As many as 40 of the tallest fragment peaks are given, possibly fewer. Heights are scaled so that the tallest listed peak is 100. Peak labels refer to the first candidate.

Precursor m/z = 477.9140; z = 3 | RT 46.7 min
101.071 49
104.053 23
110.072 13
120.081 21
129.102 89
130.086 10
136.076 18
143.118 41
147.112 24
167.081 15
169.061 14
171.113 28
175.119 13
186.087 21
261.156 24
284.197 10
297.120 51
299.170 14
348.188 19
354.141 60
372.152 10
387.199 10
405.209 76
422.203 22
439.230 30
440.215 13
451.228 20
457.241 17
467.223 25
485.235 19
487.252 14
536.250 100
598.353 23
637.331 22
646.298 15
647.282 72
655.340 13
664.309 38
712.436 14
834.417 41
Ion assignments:
| m/z | ion |
|---|---|
| 101.071 | immonium Q |
| 104.053 | immonium M |
| 129.102 | y(1)-H2O |
| 130.086 | y(1)-NH3 |
| 143.118 | internal GI-CO |
| 147.112 | y(1) |
| 169.061 | b(2)-H2O |
| 171.113 | internal GI |
| 186.087 | internal GQ |
| 261.156 | y(2) |
| 284.197 | internal GII |
| 297.120 | b(3)-H2O |
| 299.170 | internal QGI |
| 348.188 | y(3) |
| 354.141 | b(4)-H2O |
| 372.152 | b(4) |
| 387.199 | y(4)-H2O |
| 405.209 | y(4) |
| 457.241 | a(5) |
| 467.223 | b(5)-H2O |
| 485.235 | b(5) |
| 536.250 | y(5) |
| 637.331 | b(7)-H2O |
| 646.298 | y(6)-H2O |
| 647.282 | y(6)-NH3 |
| 655.340 | b(7) |
| 664.309 | y(6) |
| 834.417 | y(8) |
Assignment: EGQGIIGLQMGSNK - 99%
Formula: C59H102N18O21S
Error: +1.0 ppm
Matched intensity: 81%
Bonds covered: 10 of 13
Measured neutral mass: 1430.720 Da
Residues the ladder does not order: E1-G4

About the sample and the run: This one is from Schistosoma mansoni. Recorded for this sample: material: esophageal fragment; time: adult, 45 days after mouse infection. The digest was prepared with trypsin.